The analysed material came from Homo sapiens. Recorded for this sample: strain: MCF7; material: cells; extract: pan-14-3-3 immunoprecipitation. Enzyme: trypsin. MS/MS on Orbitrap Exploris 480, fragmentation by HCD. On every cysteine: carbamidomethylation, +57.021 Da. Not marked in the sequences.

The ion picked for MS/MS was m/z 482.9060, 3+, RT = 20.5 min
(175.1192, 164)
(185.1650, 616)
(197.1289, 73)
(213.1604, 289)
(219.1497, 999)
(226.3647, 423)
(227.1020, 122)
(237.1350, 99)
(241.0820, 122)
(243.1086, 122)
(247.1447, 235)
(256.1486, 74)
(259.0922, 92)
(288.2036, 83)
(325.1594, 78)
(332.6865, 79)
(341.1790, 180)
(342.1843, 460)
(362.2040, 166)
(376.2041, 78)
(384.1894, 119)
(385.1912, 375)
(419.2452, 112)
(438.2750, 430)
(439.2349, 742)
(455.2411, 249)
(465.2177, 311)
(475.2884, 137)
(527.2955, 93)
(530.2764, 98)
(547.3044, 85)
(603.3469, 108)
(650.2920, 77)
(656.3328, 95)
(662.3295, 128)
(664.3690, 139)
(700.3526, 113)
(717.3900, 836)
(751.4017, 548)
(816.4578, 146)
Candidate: LREQEEDQMLR
Conf.: 90%
Mods: none | Calculated monoisotopic mass: 1445.6933 Da | Precursor error: +2.0 ppm | Explained intensity: 10% | Bond coverage: 7 of 10 | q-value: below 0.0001 | Source protein: MICAL-like protein 2 (MICALL2, Q8IY33) | Taxon: Homo sapiens | Neutral mass: 1445.696 Da | Residues whose order the peaks leave open: L1-Q4
Fragment ions:
* 175.1192 = y1
* 288.2036 = y2
* 384.1894 = b6-H2O^2
* 419.2452 = y3
* 527.2955 = b4
* 530.2764 = y4-NH3
* 547.3044 = y4
* 656.3328 = b5
* 662.3295 = y5